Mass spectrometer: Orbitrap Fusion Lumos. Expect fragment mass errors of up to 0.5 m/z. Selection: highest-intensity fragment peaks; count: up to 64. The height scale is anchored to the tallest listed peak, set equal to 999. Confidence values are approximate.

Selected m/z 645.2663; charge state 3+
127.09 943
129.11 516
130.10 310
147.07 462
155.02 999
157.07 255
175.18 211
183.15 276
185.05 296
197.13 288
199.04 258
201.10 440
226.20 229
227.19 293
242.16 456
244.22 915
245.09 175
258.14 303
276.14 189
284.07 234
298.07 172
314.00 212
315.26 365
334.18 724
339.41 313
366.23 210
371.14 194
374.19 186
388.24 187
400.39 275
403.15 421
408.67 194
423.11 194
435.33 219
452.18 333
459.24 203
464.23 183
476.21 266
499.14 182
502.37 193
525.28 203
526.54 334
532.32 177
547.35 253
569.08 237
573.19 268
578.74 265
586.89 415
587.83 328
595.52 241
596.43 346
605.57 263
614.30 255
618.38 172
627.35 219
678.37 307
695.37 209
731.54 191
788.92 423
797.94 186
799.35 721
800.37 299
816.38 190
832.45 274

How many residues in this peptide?
A total of 19 residues.

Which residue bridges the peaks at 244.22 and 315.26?
The gap is 71.04, which matches alanine (A), residue mass 71.04.

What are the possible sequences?
GPSPEGSSSSESS(+79.97)PEHAPK
Reliability: probable

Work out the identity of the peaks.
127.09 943 a2
129.11 516 y1-H2O
130.10 310 unassigned
147.07 462 y1
155.02 999 b2
157.07 255 unassigned
175.18 211 unassigned
183.15 276 unassigned
185.05 296 unassigned
197.13 288 unassigned
199.04 258 unassigned
201.10 440 unassigned
226.20 229 y2-H2O
227.19 293 unassigned
242.16 456 b3
244.22 915 y2
245.09 175 unassigned
258.14 303 unassigned
276.14 189 unassigned
284.07 234 unassigned
298.07 172 unassigned
314.00 212 unassigned
315.26 365 y3
334.18 724 unassigned
339.41 313 unassigned
366.23 210 unassigned
371.14 194 unassigned
374.19 186 unassigned
388.24 187 unassigned
400.39 275 unassigned
403.15 421 unassigned
408.67 194 unassigned
423.11 194 unassigned
435.33 219 unassigned
452.18 333 y4
459.24 203 unassigned
464.23 183 unassigned
476.21 266 unassigned
499.14 182 unassigned
502.37 193 unassigned
525.28 203 b6
526.54 334 unassigned
532.32 177 unassigned
547.35 253 unassigned
569.08 237 unassigned
573.19 268 unassigned
578.74 265 unassigned
586.89 415 unassigned
587.83 328 unassigned
595.52 241 unassigned
596.43 346 unassigned
605.57 263 unassigned
614.30 255 unassigned
618.38 172 y11²⁺
627.35 219 unassigned
678.37 307 y6
695.37 209 unassigned
731.54 191 unassigned
788.92 423 unassigned
797.94 186 unassigned
799.35 721 unassigned
800.37 299 unassigned
816.38 190 unassigned
832.45 274 unassigned

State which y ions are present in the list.
y1, y2, y3, y4, y6 and y11.

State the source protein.
Serine/arginine repetitive matrix protein 2 (Srrm2, Q8BTI8), residues 1602 to 1620.